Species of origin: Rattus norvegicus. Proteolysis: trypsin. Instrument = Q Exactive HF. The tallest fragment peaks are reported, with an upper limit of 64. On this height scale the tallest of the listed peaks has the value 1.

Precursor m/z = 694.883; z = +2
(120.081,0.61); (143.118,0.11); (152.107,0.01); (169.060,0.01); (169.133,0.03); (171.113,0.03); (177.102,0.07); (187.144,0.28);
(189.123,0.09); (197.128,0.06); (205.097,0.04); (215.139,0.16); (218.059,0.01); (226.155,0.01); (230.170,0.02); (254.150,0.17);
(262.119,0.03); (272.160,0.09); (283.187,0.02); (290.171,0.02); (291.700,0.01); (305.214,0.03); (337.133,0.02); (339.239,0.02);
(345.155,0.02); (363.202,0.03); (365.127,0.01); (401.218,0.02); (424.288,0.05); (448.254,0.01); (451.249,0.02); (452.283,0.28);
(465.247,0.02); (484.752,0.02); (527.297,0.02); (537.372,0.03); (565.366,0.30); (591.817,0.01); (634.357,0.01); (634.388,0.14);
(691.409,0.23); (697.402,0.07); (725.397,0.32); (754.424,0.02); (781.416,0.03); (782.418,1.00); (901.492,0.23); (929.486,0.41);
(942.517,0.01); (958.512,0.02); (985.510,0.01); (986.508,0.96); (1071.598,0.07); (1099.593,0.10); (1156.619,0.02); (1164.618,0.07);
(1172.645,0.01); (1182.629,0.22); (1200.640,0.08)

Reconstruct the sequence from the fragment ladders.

The precursor, m/z 694.883 with charge state 2+, has neutral mass 1387.751 Da.

Stepping through the b ions from the N-terminus, beginning from a proton (1.007):
b1 452.283: +451.276 = F with the terminal +304.21
b2 565.366: +113.083 = L/I
b3 725.397: +160.031 = C(+57.02)
b4 782.418: +57.021 = G
b5 929.486: +147.068 = F
b6 986.508: +57.022 = G
b7 1099.593: +113.085 = L/I
b8 1200.640: +101.047 = T
Taking water and the last b ion from MH+ leaves 170.11 = a gap that fits A + V, or G + L/I (order open)

From these steps alone: (+304.21)-FLC(+57.02)GFGLT{170.11}. Leu and Ile weigh the same, so both are written L.

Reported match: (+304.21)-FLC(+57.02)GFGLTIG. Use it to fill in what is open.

The gap of 170.11 is IG, calculated 170.106.
Peptide mass: 1387.749 Da (calculated).

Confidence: 99%
Explained peaks:
120.081  immonium F
171.113  y2-H2O
177.102  internal-GF-CO
187.144  internal-LT-CO
189.123  y2
197.128  internal-LT-H2O
205.097  internal-GF
215.139  internal-LT
218.059  internal-C(+57.02)G
262.119  internal-GFG
272.160  y3-H2O
290.171  y3
305.214  whole tag
365.127  internal-C(+57.02)GF
424.288  a1
452.283  b1
537.372  a2
565.366  b2
697.402  a3
725.397  b3
754.424  a4
782.418  b4
901.492  a5
929.486  b5
958.512  a6
986.508  b6
1071.598  a7
1099.593  b7
1172.645  a8
1182.629  b8-H2O
1200.640  b8